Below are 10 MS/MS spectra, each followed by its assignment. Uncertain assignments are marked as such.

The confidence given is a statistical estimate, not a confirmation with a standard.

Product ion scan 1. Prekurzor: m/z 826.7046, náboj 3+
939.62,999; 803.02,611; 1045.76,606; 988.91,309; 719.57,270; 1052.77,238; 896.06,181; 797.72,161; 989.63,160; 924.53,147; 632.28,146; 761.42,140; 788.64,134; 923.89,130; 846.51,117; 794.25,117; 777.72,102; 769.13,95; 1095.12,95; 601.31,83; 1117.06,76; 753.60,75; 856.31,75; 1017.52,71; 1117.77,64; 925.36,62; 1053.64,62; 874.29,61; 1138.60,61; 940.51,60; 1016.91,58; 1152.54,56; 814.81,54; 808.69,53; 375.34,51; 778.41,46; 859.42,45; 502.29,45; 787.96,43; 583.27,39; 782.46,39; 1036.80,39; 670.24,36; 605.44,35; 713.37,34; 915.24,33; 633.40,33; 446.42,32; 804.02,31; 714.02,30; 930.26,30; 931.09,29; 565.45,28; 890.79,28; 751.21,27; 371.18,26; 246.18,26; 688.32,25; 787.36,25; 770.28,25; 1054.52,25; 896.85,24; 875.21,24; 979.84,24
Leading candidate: DSSVLVSVSS(+79.97)PMREYEWAEAR
Assignment confidence: 98%
Elemental formula: C103H161N28O39PS | Error: -0.6 ppm | Share of listed intensity explained: 77%
Peak identities:
939.62,999 (y15++); 803.02,611 (y12++); 1045.76,606 (y17++); 988.91,309 (y16++); 719.57,270 (y11++); 1052.77,238 (b18++); 896.06,181 (y14++); 797.72,161 (y13-H3PO4++); 989.63,160 (n/a); 924.53,147 (y7); 632.28,146 (y5); 761.42,140 (y6); 788.64,134 (y20+++); 923.89,130 (b16++); 846.51,117 (y13++ or a9); 794.25,117 (n/a); 777.72,102 (b14++); 769.13,95 (b14-H2O++); 1095.12,95 (y18++); 601.31,83 (b6); 1117.06,76 (b19++); 753.60,75 (n/a); 856.31,75 (n/a); 1017.52,71 (n/a); 1117.77,64 (n/a); 925.36,62 (y7 isotope); 1053.64,62 (n/a); 874.29,61 (n/a); 1138.60,61 (n/a); 940.51,60 (n/a); 1016.91,58 (b17++); 1152.54,56 (b20++); 814.81,54 (n/a); 808.69,53 (n/a); 375.34,51 (y3); 778.41,46 (n/a); 859.42,45 (b15++); 502.29,45 (b5); 787.96,43 (n/a); 583.27,39 (n/a); 782.46,39 (n/a); 1036.80,39 (n/a); 670.24,36 (n/a); 605.44,35 (n/a); 713.37,34 (b13++); 915.24,33 (n/a); 633.40,33 (y5 isotope); 446.42,32 (y4); 804.02,31 (n/a); 714.02,30 (n/a); 930.26,30 (n/a); 931.09,29 (n/a); 565.45,28 (n/a); 890.79,28 (n/a); 751.21,27 (n/a); 371.18,26 (b4-H2O); 246.18,26 (y2); 688.32,25 (b7); 787.36,25 (b8); 770.28,25 (n/a); 1054.52,25 (n/a); 896.85,24 (n/a); 875.21,24 (n/a); 979.84,24 (n/a)

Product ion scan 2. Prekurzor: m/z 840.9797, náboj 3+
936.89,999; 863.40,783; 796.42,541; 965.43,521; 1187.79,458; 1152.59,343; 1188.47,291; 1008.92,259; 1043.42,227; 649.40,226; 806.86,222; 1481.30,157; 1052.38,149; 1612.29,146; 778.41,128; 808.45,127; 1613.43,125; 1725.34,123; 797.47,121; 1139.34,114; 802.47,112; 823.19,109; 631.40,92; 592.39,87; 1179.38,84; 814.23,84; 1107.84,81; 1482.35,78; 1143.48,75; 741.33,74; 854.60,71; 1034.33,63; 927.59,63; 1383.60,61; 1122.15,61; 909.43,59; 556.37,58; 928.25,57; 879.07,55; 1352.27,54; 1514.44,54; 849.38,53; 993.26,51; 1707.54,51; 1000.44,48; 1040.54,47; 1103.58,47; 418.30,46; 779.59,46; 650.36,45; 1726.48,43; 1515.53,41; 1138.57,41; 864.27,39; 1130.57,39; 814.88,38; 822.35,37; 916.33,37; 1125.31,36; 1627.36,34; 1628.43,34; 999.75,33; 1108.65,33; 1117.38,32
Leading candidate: VDGS(+79.97)ES(+79.97)EEETEEMIFGSSEAAK
Assignment confidence: 98%
Elemental formula: C96H151N23O50P2S | Error: -0.1 ppm | Share of listed intensity explained: 84%
Peak identities:
936.89,999 (b15++); 863.40,783 (b14++); 796.42,541 (y8); 965.43,521 (b16++); 1187.79,458 (b21++); 1152.59,343 (b20++); 1188.47,291 (n/a); 1008.92,259 (b17++); 1043.42,227 (b18-H2O++); 649.40,226 (y7); 806.86,222 (b13++); 1481.30,157 (b12); 1052.38,149 (b18++); 1612.29,146 (b13); 778.41,128 (y8-H2O); 808.45,127 (precursor-H3PO4+++); 1613.43,125 (b13 isotope); 1725.34,123 (b14); 797.47,121 (y8 isotope); 1139.34,114 (b21-H3PO4++); 802.47,112 (n/a); 823.19,109 (n/a); 631.40,92 (y7-H2O); 592.39,87 (y6); 1179.38,84 (b21-H2O++ or b21-NH3++); 814.23,84 (b14-H3PO4++); 1107.84,81 (b19-H2O++); 1482.35,78 (b12 isotope); 1143.48,75 (b20-H2O++); 741.33,74 (b12++); 854.60,71 (n/a); 1034.33,63 (n/a); 927.59,63 (n/a); 1383.60,61 (b12-H3PO4); 1122.15,61 (b9); 909.43,59 (y9); 556.37,58 (n/a); 928.25,57 (n/a); 879.07,55 (n/a); 1352.27,54 (b11); 1514.44,54 (b13-H3PO4); 849.38,53 (n/a); 993.26,51 (b8); 1707.54,51 (b14-H2O); 1000.44,48 (n/a); 1040.54,47 (y10); 1103.58,47 (b20-H3PO4++); 418.30,46 (y4); 779.59,46 (y8-H2O isotope); 650.36,45 (y7 isotope); 1726.48,43 (b14 isotope); 1515.53,41 (b13-H3PO4 isotope); 1138.57,41 (n/a); 864.27,39 (n/a); 1130.57,39 (n/a); 814.88,38 (n/a); 822.35,37 (n/a); 916.33,37 (b16-H3PO4++); 1125.31,36 (n/a); 1627.36,34 (n/a); 1628.43,34 (n/a); 999.75,33 (n/a); 1108.65,33 (n/a); 1117.38,32 (n/a)

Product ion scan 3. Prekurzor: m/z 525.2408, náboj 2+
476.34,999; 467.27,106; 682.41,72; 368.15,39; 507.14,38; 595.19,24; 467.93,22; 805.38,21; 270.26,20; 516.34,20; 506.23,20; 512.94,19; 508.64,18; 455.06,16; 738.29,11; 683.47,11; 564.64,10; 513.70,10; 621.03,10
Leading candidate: S(+79.97)SLSFMGIK
Assignment confidence: 50%
Lower-ranked matches: SS(+79.97)LSFMGIK [35%]
Peak identities for the first candidate:
476.34,999 (precursor-H3PO4++); 467.27,106 (n/a); 682.41,72 (y6); 368.15,39 (b3); 507.14,38 (n/a); 595.19,24 (y5); 467.93,22 (n/a); 805.38,21 (b8-H3PO4); 270.26,20 (b3-H3PO4); 516.34,20 (precursor-H2O++); 506.23,20 (n/a); 512.94,19 (n/a); 508.64,18 (n/a); 455.06,16 (n/a); 738.29,11 (n/a); 683.47,11 (y6 isotope); 564.64,10 (n/a); 513.70,10 (n/a); 621.03,10 (n/a)

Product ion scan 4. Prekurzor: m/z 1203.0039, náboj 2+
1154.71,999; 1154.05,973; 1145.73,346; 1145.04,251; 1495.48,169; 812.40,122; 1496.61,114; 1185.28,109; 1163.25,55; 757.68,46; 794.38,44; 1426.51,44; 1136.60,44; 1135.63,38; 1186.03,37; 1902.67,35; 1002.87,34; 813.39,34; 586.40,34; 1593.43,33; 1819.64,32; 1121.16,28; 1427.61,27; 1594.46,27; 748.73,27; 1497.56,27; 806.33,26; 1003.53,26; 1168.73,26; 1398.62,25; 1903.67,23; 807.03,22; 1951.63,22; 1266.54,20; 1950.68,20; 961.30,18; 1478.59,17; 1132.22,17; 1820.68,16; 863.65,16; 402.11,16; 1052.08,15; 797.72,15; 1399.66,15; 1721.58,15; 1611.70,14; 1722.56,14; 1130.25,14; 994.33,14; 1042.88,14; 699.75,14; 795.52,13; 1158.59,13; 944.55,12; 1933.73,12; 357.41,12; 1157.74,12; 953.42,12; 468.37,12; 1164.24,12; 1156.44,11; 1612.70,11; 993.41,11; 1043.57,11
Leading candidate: (+42.01)-MEVYNDDTEMRS(+79.97)PETQPIK
Assignment confidence: 99%
Elemental formula: C97H154N25O40PS2 | Error: -1.3 ppm | Share of listed intensity explained: 41%
Peak identities:
1154.71,999 (n/a); 1154.05,973 (precursor-H3PO4++); 1145.73,346 (n/a); 1145.04,251 (n/a); 1495.48,169 (b12-H3PO4); 812.40,122 (y7); 1496.61,114 (n/a); 1185.28,109 (n/a); 1163.25,55 (n/a); 757.68,46 (y13-H3PO4++); 794.38,44 (n/a); 1426.51,44 (b11); 1136.60,44 (n/a); 1135.63,38 (y9); 1186.03,37 (n/a); 1902.67,35 (b15-H2O); 1002.87,34 (n/a); 813.39,34 (y7 isotope); 586.40,34 (y5); 1593.43,33 (b12); 1819.64,32 (b14); 1121.16,28 (n/a); 1427.61,27 (b11 isotope); 1594.46,27 (b12 isotope); 748.73,27 (n/a); 1497.56,27 (n/a); 806.33,26 (y13++); 1003.53,26 (n/a); 1168.73,26 (y10-H3PO4); 1398.62,25 (n/a); 1903.67,23 (n/a); 807.03,22 (n/a); 1951.63,22 (b16-H3PO4 isotope); 1266.54,20 (y10); 1950.68,20 (b16-H3PO4); 961.30,18 (n/a); 1478.59,17 (n/a); 1132.22,17 (n/a); 1820.68,16 (b14 isotope); 863.65,16 (n/a); 402.11,16 (n/a); 1052.08,15 (n/a); 797.72,15 (n/a); 1399.66,15 (n/a); 1721.58,15 (b14-H3PO4); 1611.70,14 (n/a); 1722.56,14 (b14-H3PO4 isotope); 1130.25,14 (n/a); 994.33,14 (n/a); 1042.88,14 (n/a); 699.75,14 (n/a); 795.52,13 (n/a); 1158.59,13 (n/a); 944.55,12 (n/a); 1933.73,12 (n/a); 357.41,12 (n/a); 1157.74,12 (n/a); 953.42,12 (n/a); 468.37,12 (n/a); 1164.24,12 (n/a); 1156.44,11 (n/a); 1612.70,11 (n/a); 993.41,11 (n/a); 1043.57,11 (n/a)

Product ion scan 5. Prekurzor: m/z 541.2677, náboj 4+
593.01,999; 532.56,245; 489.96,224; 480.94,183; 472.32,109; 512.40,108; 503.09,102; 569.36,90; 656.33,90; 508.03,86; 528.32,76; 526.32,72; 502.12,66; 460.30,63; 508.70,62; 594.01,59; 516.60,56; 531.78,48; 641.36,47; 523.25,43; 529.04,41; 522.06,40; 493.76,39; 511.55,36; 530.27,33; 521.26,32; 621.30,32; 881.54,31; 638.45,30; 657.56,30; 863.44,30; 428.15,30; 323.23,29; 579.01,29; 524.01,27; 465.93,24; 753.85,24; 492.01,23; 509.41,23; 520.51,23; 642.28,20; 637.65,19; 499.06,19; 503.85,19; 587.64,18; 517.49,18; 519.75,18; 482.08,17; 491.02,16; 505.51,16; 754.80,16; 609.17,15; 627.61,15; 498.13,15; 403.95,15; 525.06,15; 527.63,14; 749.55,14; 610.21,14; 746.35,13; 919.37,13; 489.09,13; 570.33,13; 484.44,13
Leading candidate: RTT(+79.97)PNRLPPAPPQSGSSYR
Assignment confidence: 80%
Lower-ranked matches: RT(+79.97)TPNRLPPAPPQSGSSYR [15%]
Peak identities for the first candidate:
593.01,999 (b10++); 532.56,245 (n/a); 489.96,224 (y9++); 480.94,183 (y9-H2O++); 472.32,109 (n/a); 512.40,108 (y4); 503.09,102 (b13+++); 569.36,90 (y5); 656.33,90 (y6); 508.03,86 (n/a); 528.32,76 (n/a); 526.32,72 (n/a); 502.12,66 (n/a); 460.30,63 (n/a); 508.70,62 (n/a); 594.01,59 (n/a); 516.60,56 (n/a); 531.78,48 (n/a); 641.36,47 (n/a); 523.25,43 (n/a); 529.04,41 (n/a); 522.06,40 (n/a); 493.76,39 (n/a); 511.55,36 (n/a); 530.27,33 (n/a); 521.26,32 (n/a); 621.30,32 (n/a); 881.54,31 (y8); 638.45,30 (y6-H2O); 657.56,30 (n/a); 863.44,30 (y8-H2O); 428.15,30 (n/a); 323.23,29 (n/a); 579.01,29 (n/a); 524.01,27 (n/a); 465.93,24 (n/a); 753.85,24 (n/a); 492.01,23 (n/a); 509.41,23 (n/a); 520.51,23 (n/a); 642.28,20 (n/a); 637.65,19 (n/a); 499.06,19 (n/a); 503.85,19 (n/a); 587.64,18 (n/a); 517.49,18 (n/a); 519.75,18 (n/a); 482.08,17 (n/a); 491.02,16 (n/a); 505.51,16 (n/a); 754.80,16 (n/a); 609.17,15 (n/a); 627.61,15 (n/a); 498.13,15 (n/a); 403.95,15 (n/a); 525.06,15 (n/a); 527.63,14 (n/a); 749.55,14 (n/a); 610.21,14 (n/a); 746.35,13 (n/a); 919.37,13 (n/a); 489.09,13 (n/a); 570.33,13 (y5 isotope); 484.44,13 (n/a)

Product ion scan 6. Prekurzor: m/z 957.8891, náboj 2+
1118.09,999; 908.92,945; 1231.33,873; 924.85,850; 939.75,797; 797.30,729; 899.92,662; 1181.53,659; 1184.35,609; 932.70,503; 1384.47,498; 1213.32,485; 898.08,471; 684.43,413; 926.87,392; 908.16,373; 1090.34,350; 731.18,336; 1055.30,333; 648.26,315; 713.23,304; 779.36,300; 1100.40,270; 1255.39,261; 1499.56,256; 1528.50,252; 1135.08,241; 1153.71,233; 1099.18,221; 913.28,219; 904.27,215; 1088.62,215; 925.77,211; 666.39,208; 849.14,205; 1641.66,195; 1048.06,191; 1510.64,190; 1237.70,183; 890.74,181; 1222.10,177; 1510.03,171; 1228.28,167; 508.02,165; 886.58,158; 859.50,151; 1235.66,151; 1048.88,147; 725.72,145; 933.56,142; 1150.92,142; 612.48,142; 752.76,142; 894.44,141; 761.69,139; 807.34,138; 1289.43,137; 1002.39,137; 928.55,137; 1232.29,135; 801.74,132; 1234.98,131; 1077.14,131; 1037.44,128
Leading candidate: EGSLPTVIEEEAEDS(+79.97)ET
Assignment confidence: 99%
Elemental formula: C75H120N17O39P | Error: -1.6 ppm | Share of listed intensity explained: 37%
Peak identities:
1118.09,999 (y9); 908.92,945 (precursor-H3PO4++); 1231.33,873 (y10); 924.85,850 (n/a); 939.75,797 (n/a); 797.30,729 (b8); 899.92,662 (n/a); 1181.53,659 (n/a); 1184.35,609 (b11); 932.70,503 (n/a); 1384.47,498 (b13); 1213.32,485 (n/a); 898.08,471 (n/a); 684.43,413 (b7); 926.87,392 (n/a); 908.16,373 (n/a); 1090.34,350 (n/a); 731.18,336 (y6); 1055.30,333 (b10); 648.26,315 (n/a); 713.23,304 (n/a); 779.36,300 (b8-H2O); 1100.40,270 (n/a); 1255.39,261 (b12); 1499.56,256 (b14); 1528.50,252 (y13); 1135.08,241 (n/a); 1153.71,233 (n/a); 1099.18,221 (n/a); 913.28,219 (n/a); 904.27,215 (n/a); 1088.62,215 (n/a); 925.77,211 (n/a); 666.39,208 (b7-H2O); 849.14,205 (n/a); 1641.66,195 (y14); 1048.06,191 (n/a); 1510.64,190 (n/a); 1237.70,183 (n/a); 890.74,181 (n/a); 1222.10,177 (n/a); 1510.03,171 (n/a); 1228.28,167 (n/a); 508.02,165 (n/a); 886.58,158 (n/a); 859.50,151 (n/a); 1235.66,151 (n/a); 1048.88,147 (n/a); 725.72,145 (n/a); 933.56,142 (n/a); 1150.92,142 (n/a); 612.48,142 (n/a); 752.76,142 (n/a); 894.44,141 (n/a); 761.69,139 (n/a); 807.34,138 (n/a); 1289.43,137 (n/a); 1002.39,137 (n/a); 928.55,137 (n/a); 1232.29,135 (n/a); 801.74,132 (n/a); 1234.98,131 (n/a); 1077.14,131 (n/a); 1037.44,128 (b10-H2O)

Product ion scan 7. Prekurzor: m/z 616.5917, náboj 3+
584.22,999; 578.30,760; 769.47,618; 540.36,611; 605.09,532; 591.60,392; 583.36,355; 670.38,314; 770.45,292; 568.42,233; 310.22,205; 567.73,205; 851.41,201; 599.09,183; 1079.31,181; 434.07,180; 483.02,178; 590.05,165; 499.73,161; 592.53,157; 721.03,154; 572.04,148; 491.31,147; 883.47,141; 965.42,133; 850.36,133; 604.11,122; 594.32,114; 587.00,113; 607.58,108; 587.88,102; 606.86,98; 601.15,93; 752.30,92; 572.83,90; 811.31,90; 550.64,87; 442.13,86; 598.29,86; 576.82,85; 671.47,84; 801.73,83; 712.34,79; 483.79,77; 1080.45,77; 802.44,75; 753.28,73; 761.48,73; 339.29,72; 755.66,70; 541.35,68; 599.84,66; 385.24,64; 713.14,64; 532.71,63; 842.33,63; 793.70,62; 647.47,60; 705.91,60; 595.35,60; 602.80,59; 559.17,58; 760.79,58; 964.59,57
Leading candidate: KPISDEVNDS(+79.97)DEEYK
Assignment confidence: 99%
Elemental formula: C74H115N18O35P | Error: +1.2 ppm | Share of listed intensity explained: 48%
Peak identities:
584.22,999 (precursor-H3PO4+++); 578.30,760 (n/a); 769.47,618 (b7); 540.36,611 (y8++); 605.09,532 (n/a); 591.60,392 (n/a); 583.36,355 (n/a); 670.38,314 (b6); 770.45,292 (b7 isotope); 568.42,233 (y4); 310.22,205 (y2); 567.73,205 (n/a); 851.41,201 (b14++ or y14-H2O++); 599.09,183 (n/a); 1079.31,181 (y8); 434.07,180 (n/a); 483.02,178 (n/a); 590.05,165 (y9++); 499.73,161 (b9++); 592.53,157 (n/a); 721.03,154 (b13-H3PO4++); 572.04,148 (n/a); 491.31,147 (n/a); 883.47,141 (b8); 965.42,133 (y7); 850.36,133 (y6); 604.11,122 (n/a); 594.32,114 (n/a); 587.00,113 (n/a); 607.58,108 (n/a); 587.88,102 (n/a); 606.86,98 (n/a); 601.15,93 (n/a); 752.30,92 (y6-H3PO4); 572.83,90 (n/a); 811.31,90 (n/a); 550.64,87 (n/a); 442.13,86 (b8++); 598.29,86 (n/a); 576.82,85 (n/a); 671.47,84 (b6 isotope); 801.73,83 (n/a); 712.34,79 (n/a); 483.79,77 (n/a); 1080.45,77 (n/a); 802.44,75 (b14-H3PO4++); 753.28,73 (n/a); 761.48,73 (n/a); 339.29,72 (b3); 755.66,70 (n/a); 541.35,68 (n/a); 599.84,66 (n/a); 385.24,64 (b7++); 713.14,64 (n/a); 532.71,63 (n/a); 842.33,63 (b14-H2O++); 793.70,62 (n/a); 647.47,60 (n/a); 705.91,60 (n/a); 595.35,60 (n/a); 602.80,59 (n/a); 559.17,58 (n/a); 760.79,58 (b13-H2O++); 964.59,57 (n/a)

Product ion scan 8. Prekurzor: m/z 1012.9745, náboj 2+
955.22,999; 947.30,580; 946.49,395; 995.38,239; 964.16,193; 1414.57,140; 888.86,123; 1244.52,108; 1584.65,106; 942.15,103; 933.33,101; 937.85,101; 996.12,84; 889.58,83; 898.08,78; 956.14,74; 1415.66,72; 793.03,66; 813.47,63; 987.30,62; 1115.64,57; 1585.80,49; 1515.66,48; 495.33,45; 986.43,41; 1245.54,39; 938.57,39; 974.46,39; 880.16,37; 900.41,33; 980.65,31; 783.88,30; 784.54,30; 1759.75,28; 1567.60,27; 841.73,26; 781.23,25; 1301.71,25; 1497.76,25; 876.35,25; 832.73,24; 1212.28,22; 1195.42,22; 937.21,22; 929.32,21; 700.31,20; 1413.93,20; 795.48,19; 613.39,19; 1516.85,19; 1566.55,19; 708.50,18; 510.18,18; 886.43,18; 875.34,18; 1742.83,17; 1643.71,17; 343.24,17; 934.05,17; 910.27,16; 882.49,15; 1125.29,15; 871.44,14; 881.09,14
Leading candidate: HQPLHSLSSQEGLTS(+79.97)PIN
Assignment confidence: 98%
Elemental formula: C83H134N25O32P | Error: -1.0 ppm | Share of listed intensity explained: 41%
Peak identities:
955.22,999 (n/a); 947.30,580 (b17++); 946.49,395 (n/a); 995.38,239 (n/a); 964.16,193 (precursor-H3PO4++); 1414.57,140 (b13); 888.86,123 (n/a); 1244.52,108 (b11); 1584.65,106 (b15-H3PO4); 942.15,103 (n/a); 933.33,101 (n/a); 937.85,101 (b17-H2O++); 996.12,84 (n/a); 889.58,83 (n/a); 898.08,78 (b17-H3PO4++); 956.14,74 (n/a); 1415.66,72 (b13 isotope); 793.03,66 (b15-H3PO4++); 813.47,63 (b7); 987.30,62 (b9); 1115.64,57 (b10); 1585.80,49 (b15-H3PO4 isotope); 1515.66,48 (b14); 495.33,45 (n/a); 986.43,41 (n/a); 1245.54,39 (b11 isotope); 938.57,39 (n/a); 974.46,39 (n/a); 880.16,37 (n/a); 900.41,33 (b8); 980.65,31 (n/a); 783.88,30 (n/a); 784.54,30 (n/a); 1759.75,28 (y16); 1567.60,27 (n/a); 841.73,26 (n/a); 781.23,25 (y7); 1301.71,25 (b12); 1497.76,25 (b14-H2O); 876.35,25 (n/a); 832.73,24 (n/a); 1212.28,22 (y11); 1195.42,22 (y11-NH3); 937.21,22 (n/a); 929.32,21 (n/a); 700.31,20 (b6); 1413.93,20 (n/a); 795.48,19 (n/a); 613.39,19 (n/a); 1516.85,19 (b14 isotope); 1566.55,19 (n/a); 708.50,18 (n/a); 510.18,18 (y4); 886.43,18 (n/a); 875.34,18 (n/a); 1742.83,17 (n/a); 1643.71,17 (n/a); 343.24,17 (n/a); 934.05,17 (n/a); 910.27,16 (y8); 882.49,15 (n/a); 1125.29,15 (n/a); 871.44,14 (n/a); 881.09,14 (n/a)

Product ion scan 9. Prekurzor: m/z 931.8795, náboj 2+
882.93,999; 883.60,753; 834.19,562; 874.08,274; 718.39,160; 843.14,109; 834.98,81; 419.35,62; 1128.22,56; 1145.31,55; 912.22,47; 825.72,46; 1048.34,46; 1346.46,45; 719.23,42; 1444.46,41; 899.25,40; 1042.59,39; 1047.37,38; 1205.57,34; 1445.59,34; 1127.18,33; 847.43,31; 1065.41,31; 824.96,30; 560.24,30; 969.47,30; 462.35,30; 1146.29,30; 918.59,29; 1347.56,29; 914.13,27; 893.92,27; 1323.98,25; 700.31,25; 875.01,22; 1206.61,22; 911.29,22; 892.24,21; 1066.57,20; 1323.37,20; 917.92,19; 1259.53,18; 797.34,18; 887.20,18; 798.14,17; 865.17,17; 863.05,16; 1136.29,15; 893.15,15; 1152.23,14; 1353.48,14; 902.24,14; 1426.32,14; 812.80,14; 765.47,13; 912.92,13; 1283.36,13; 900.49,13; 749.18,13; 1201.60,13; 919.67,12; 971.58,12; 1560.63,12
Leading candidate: FRDPSDSIFGT(+79.97)FGT(+79.97)R
Assignment confidence: 85%
Lower-ranked matches: FRDPS(+79.97)DSIFGTFGT(+79.97)R [5%]
Elemental formula: C76H113N21O30P2 | Error: +0.4 ppm | Share of listed intensity explained: 41%
Peak identities for the first candidate:
882.93,999 (precursor-H3PO4++); 883.60,753 (n/a); 834.19,562 (n/a); 874.08,274 (n/a); 718.39,160 (b6); 843.14,109 (n/a); 834.98,81 (n/a); 419.35,62 (b3); 1128.22,56 (y9-NH3); 1145.31,55 (y9); 912.22,47 (n/a); 825.72,46 (n/a); 1048.34,46 (b9-NH3); 1346.46,45 (y12-H3PO4); 719.23,42 (b6 isotope); 1444.46,41 (y12); 899.25,40 (n/a); 1042.59,39 (n/a); 1047.37,38 (n/a); 1205.57,34 (b11-H3PO4); 1445.59,34 (y12 isotope); 1127.18,33 (n/a); 847.43,31 (y7-H3PO4); 1065.41,31 (b9); 824.96,30 (n/a); 560.24,30 (y4); 969.47,30 (n/a); 462.35,30 (y4-H3PO4); 1146.29,30 (y9 isotope); 918.59,29 (b8); 1347.56,29 (n/a); 914.13,27 (n/a); 893.92,27 (n/a); 1323.98,25 (n/a); 700.31,25 (n/a); 875.01,22 (n/a); 1206.61,22 (b11-H3PO4 isotope); 911.29,22 (n/a); 892.24,21 (n/a); 1066.57,20 (b9 isotope); 1323.37,20 (n/a); 917.92,19 (n/a); 1259.53,18 (n/a); 797.34,18 (n/a); 887.20,18 (n/a); 798.14,17 (n/a); 865.17,17 (n/a); 863.05,16 (n/a); 1136.29,15 (n/a); 893.15,15 (n/a); 1152.23,14 (n/a); 1353.48,14 (n/a); 902.24,14 (n/a); 1426.32,14 (n/a); 812.80,14 (n/a); 765.47,13 (n/a); 912.92,13 (n/a); 1283.36,13 (n/a); 900.49,13 (n/a); 749.18,13 (n/a); 1201.60,13 (n/a); 919.67,12 (b8 isotope); 971.58,12 (n/a); 1560.63,12 (n/a)

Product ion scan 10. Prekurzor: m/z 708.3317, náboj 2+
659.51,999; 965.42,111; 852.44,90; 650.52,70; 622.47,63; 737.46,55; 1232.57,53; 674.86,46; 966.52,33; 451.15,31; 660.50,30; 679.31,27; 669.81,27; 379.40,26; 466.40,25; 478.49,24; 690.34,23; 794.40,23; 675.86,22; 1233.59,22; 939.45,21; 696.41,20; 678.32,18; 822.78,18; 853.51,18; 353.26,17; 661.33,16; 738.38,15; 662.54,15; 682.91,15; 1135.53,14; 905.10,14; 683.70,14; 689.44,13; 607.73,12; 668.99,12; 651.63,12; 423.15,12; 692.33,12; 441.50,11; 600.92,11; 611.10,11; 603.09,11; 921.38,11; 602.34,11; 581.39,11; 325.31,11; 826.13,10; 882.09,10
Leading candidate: IS(+79.97)GILDDGSVGFR
Assignment confidence: 99%
Elemental formula: C58H95N16O23P | Error: -0.4 ppm | Share of listed intensity explained: 73%
Peak identities:
659.51,999 (precursor-H3PO4++); 965.42,111 (y9); 852.44,90 (y8); 650.52,70 (n/a); 622.47,63 (y6); 737.46,55 (y7); 1232.57,53 (n/a); 674.86,46 (n/a); 966.52,33 (y9 isotope); 451.15,31 (b4); 660.50,30 (n/a); 679.31,27 (b6); 669.81,27 (n/a); 379.40,26 (y3); 466.40,25 (b5-H3PO4); 478.49,24 (y4); 690.34,23 (n/a); 794.40,23 (b7); 675.86,22 (n/a); 1233.59,22 (n/a); 939.45,21 (b10-H3PO4); 696.41,20 (b7-H3PO4); 678.32,18 (n/a); 822.78,18 (n/a); 853.51,18 (y8 isotope); 353.26,17 (b4-H3PO4); 661.33,16 (n/a); 738.38,15 (y7 isotope); 662.54,15 (n/a); 682.91,15 (n/a); 1135.53,14 (n/a); 905.10,14 (n/a); 683.70,14 (n/a); 689.44,13 (n/a); 607.73,12 (n/a); 668.99,12 (n/a); 651.63,12 (n/a); 423.15,12 (n/a); 692.33,12 (n/a); 441.50,11 (n/a); 600.92,11 (n/a); 611.10,11 (n/a); 603.09,11 (n/a); 921.38,11 (n/a); 602.34,11 (n/a); 581.39,11 (b6-H3PO4); 325.31,11 (n/a); 826.13,10 (n/a); 882.09,10 (n/a)

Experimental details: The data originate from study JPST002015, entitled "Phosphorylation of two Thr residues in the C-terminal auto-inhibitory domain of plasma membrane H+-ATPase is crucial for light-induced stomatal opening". Sample origin: Arabidopsis thaliana. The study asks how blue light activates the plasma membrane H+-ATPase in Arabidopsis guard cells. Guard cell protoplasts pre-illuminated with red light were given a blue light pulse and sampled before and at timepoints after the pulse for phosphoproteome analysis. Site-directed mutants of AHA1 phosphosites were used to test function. Guard cell protoplasts stopped with TCA; urea lysis, reduction/alkylation, Lys-C/trypsin digestion, phosphopeptide enrichment by HAMMOC (lactic acid-modified titania); nanoLC-MS/MS on C18, LTQ-Orbitrap, DDA top-10. Proteolysis was carried out with trypsin. Instrument of acquisition: LTQ Orbitrap. Low-resolution MS/MS; allow 0.5 m/z on fragment masses.